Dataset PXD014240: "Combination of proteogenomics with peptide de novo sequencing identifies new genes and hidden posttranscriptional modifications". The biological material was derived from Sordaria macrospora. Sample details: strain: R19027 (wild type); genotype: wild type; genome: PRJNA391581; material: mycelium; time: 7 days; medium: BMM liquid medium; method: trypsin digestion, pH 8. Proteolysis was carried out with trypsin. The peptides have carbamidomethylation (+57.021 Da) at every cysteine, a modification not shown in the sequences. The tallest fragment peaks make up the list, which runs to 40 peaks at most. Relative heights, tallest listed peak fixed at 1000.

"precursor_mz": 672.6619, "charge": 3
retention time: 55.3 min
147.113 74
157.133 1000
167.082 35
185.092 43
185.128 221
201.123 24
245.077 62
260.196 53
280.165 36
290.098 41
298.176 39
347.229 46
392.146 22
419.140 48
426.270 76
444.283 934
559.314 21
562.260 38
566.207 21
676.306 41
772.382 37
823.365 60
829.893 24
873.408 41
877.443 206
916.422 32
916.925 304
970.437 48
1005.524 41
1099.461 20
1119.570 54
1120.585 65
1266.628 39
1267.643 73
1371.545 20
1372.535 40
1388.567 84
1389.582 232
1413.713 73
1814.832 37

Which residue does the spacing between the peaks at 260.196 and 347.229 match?
Between the peaks lies a gap of 87.033, matching serine (S), for which the residue mass is 87.032.

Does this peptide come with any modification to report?
No, none.

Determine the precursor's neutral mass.
It is 2014.964 Da, since (m/z − 1.00728) × 3 gives that value.

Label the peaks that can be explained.
y1+	147.113
y2+	260.196
y3+	347.229
y4+	444.283
y5+	559.314
y8+	877.443
y9+	1005.524
y10+	1119.570
y11+	1266.628
y12+	1413.713
y16++	916.422
b2+	185.128
y4-H2O+	426.270
y16-NH3+	1814.832
a2+	157.133
internal PS-H2O	167.082
internal PS	185.092
internal IS	201.123
internal DE	245.077
internal PSI-H2O	280.165
internal SSD	290.098
internal PSI	298.176
internal DEF	392.146
internal SSDE	419.140

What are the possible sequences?
AISSDEFFNKGNFDPSIK (confidence 99%)